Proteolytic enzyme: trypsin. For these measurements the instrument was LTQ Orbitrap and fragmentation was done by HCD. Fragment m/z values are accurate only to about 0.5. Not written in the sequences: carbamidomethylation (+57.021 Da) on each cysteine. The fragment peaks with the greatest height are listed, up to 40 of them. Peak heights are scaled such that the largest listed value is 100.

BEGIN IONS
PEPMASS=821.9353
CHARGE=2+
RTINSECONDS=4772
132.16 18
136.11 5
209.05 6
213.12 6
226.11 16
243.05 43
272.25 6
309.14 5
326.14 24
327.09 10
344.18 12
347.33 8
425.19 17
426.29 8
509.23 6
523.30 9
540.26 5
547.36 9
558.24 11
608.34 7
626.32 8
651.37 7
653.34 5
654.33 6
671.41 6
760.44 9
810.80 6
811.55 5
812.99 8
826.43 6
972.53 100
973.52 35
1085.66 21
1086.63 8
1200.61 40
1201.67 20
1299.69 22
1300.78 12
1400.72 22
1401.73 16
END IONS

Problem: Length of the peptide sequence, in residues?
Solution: A total of 15 residues.

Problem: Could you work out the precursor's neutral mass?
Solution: Evaluating 2 × (m/z − 1.00728) gives 1641.856 Da.

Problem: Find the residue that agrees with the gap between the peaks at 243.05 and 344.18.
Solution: The gap comes to 101.13. The residue that fits is threonine (T), residue mass 101.05.

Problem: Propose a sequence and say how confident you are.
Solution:
* NQTVDIPDNVTVSLK [99%]

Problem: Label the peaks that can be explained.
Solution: [(347.33, "y3"), (547.36, "y5"), (760.44, "y7"), (972.53, "y9"), (1085.66, "y10"), (1200.61, "y11"), (1299.69, "y12"), (1400.72, "y13"), (243.05, "b2"), (344.18, "b3"), (558.24, "b5"), (671.41, "b6"), (226.11, "b2-NH3"), (326.14, "b3-H2O"), (425.19, "b4-H2O"), (540.26, "b5-H2O"), (653.34, "b6-H2O"), (654.33, "b6-NH3"), (812.99, "parent-H2O^2"), (973.52, "y9+i"), (1086.63, "y10+i"), (1201.67, "y11+i"), (1300.78, "y12+i"), (1401.73, "y13+i")]

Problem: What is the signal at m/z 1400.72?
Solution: That's y13 at m/z 1400.72, in other words the last 13 residues (TVDIPDNVTVSLK), charge 1+.

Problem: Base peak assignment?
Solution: Identity of m/z 972.53: y9 - the last 9 residues (PDNVTVSLK), charge 1+.

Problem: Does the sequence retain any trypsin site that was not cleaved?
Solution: No.

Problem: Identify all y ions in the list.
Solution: y3, y5, y7, y9, y10, y11, y12 and y13.